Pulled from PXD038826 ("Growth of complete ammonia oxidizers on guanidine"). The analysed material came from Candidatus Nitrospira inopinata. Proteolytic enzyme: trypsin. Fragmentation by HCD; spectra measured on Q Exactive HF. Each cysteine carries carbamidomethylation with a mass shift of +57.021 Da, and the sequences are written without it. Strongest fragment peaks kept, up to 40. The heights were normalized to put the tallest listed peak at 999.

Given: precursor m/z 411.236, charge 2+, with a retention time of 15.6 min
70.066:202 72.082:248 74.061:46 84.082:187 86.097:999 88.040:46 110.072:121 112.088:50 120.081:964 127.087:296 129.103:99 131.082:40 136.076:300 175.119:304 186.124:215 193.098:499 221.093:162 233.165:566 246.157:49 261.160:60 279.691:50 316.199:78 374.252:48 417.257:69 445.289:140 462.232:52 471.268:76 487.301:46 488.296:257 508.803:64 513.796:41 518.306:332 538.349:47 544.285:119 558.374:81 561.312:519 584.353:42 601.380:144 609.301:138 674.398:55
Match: FLGAK(+43.01)SR (very likely)
Modifications: carbamylation on K5 | Explained intensity: 46% | Protein: CBS domain-containing protein (NITINOP_0591, A0A0S4KQX0) | Organism: Candidatus Nitrospira | Stretches of unproven order: G3-S6
Interpreted peaks: 175.119 = y1; 561.312 = y5; 674.398 = y6; 261.160 = b2; 544.285 = y5-NH3; 233.165 = a2; 86.097 = immonium L/I; 112.088 = immonium R-NH3; 120.081 = immonium F